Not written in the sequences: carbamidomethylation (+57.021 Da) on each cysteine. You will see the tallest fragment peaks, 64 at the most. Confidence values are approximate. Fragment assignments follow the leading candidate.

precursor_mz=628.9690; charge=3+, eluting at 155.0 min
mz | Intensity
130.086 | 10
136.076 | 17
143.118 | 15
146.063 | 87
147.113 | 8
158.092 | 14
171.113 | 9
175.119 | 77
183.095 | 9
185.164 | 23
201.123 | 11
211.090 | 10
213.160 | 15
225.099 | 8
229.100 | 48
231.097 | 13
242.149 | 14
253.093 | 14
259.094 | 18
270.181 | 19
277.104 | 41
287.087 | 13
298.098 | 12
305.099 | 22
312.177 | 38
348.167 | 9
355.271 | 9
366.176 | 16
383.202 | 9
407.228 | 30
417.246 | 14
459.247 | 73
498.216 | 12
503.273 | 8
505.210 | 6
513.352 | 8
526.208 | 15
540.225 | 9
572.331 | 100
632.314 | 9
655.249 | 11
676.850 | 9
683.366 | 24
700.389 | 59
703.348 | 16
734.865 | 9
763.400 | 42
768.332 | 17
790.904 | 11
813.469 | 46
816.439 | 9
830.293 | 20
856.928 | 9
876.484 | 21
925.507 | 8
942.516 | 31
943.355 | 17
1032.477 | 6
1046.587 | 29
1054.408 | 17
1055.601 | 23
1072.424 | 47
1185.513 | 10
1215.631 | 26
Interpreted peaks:
mz,ion
146.063,a1
158.092,y1-NH3
175.119,y1
225.099,int DH-CO
242.149,int LQ
253.093,int DH
277.104,a2
287.087,b2-H2O
298.098,int HC
305.099,b2
312.177,y2
366.176,int LDH
459.247,y3
526.208,int LDHC
540.225,int HCLE
572.331,y4
676.850,y10^2
683.366,y5-NH3
700.389,y5
790.904,y12^2
813.469,y6
830.293,b6
942.516,y7
1054.408,b8-H2O
1055.601,y8
1072.424,b8
1185.513,b9
1215.631,y9
Putative IDs:
1. [Acetyl]-MMLDHCLELQLFHR, likely, 75%
Precursor neutral mass: 1883.885 Da

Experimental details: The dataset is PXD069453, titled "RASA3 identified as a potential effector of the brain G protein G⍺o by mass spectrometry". Taxon: Mus musculus. Sample details: material: whole brain lysate immunoprecipitate; treatment: anti-Gαo IP, GDP; dose: 100 µM nucleotide; extract: gel plug in-gel tryptic digest. Digested with trypsin. Instrument: Q Exactive Plus; fragmentation: HCD.